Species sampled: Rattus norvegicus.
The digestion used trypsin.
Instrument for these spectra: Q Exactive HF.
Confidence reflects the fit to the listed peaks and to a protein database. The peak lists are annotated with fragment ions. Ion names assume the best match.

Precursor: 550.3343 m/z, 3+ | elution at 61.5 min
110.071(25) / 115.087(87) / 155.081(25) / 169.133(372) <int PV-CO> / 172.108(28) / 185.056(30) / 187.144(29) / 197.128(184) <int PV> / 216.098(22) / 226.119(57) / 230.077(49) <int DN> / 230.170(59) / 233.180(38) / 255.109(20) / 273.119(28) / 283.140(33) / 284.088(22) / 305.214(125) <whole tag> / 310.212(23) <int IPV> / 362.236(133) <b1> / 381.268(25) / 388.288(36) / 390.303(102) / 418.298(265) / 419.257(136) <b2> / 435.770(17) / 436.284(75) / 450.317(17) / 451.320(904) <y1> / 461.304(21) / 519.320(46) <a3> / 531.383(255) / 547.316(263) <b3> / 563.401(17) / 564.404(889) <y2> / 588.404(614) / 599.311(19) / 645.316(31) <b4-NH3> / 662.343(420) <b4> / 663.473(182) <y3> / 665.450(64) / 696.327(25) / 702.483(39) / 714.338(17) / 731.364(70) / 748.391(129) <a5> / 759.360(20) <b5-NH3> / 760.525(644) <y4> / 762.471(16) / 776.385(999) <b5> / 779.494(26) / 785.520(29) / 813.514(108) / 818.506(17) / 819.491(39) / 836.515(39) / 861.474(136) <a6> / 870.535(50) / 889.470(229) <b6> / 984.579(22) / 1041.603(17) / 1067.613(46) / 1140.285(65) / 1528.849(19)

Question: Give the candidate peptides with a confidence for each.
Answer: (+304.21)-GGQDNIPVLK(+304.21) (0.99)
Likely also present: (+304.21)-ILGPQGNTIK(+304.21) (3+, m/z 550.35): b2 531.383, b3 588.404, y3 665.450, y4 779.494, b5 813.514, y5 836.515, b6 870.535, b7 984.579